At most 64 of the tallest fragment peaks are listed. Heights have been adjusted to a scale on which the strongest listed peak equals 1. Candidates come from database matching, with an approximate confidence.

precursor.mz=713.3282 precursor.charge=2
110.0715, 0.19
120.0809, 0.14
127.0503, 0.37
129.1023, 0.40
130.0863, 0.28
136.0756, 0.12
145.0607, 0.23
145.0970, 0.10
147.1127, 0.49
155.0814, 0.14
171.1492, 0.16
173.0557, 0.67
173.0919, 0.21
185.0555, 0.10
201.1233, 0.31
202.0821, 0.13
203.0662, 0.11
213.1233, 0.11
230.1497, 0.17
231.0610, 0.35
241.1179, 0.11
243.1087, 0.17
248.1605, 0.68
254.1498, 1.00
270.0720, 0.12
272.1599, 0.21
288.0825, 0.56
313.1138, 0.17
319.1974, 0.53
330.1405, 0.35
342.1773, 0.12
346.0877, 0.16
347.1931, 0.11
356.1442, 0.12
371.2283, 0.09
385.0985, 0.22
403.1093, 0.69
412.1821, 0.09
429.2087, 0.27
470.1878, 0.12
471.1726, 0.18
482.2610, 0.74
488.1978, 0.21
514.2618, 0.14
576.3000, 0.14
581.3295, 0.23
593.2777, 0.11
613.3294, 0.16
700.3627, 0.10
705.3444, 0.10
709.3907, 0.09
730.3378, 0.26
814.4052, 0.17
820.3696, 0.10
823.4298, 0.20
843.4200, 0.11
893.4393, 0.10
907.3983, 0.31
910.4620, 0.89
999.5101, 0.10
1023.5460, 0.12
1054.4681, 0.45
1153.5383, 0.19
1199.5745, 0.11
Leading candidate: GDDDISNQVYATK, confident, 99%
Molecular formula: C59H92N16O25
Calculated monoisotopic mass: 1424.6420 Da
Precursor error: -0.1 ppm
Backbone bonds with an ion: 11 of 12
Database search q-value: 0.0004
Residues whose order the peaks leave open: G1-D2
Labelled peaks: 910.46 y8 | 482.26 y4 | 403.11 b4 | 248.16 y2 | 173.06 b2 | 288.08 b3 | 319.20 y3 | 147.11 y1 | 129.10 y1-H2O | 330.14 SNQ internal | 231.06 DD internal | 201.12 IS internal | 130.09 y1-NH3 | 429.21 SNQV internal | 145.06 a2 | 581.33 y5 | 385.10 b4-H2O | 173.09 AT internal | 823.43 y7 | 230.15 y2-H2O | 243.11 NQ internal | 346.09 DDD internal | 155.08 AT-H2O internal | 202.08 SN internal | 270.07 b3-H2O | 342.18 NQV internal | 1023.55 y9 | 136.08 immonium Y | 203.07 DD-CO internal | 145.10 AT-CO internal | 893.44 y8-NH3 | 709.39 y6

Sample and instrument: Species in the dataset: Spodoptera frugiperda and Trichoplusia ni. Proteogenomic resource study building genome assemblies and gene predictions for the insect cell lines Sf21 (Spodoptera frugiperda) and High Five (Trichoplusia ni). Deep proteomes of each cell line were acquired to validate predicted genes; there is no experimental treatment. The sample: strain: Sf21; material: cells; extract: tryptic peptides, high pH reversed-phase prefractionated; method: MaxQuant Andromeda peak list, HCD FTMS. Protease: trypsin. Charge deconvolution was applied to those fragments whose charge was readable.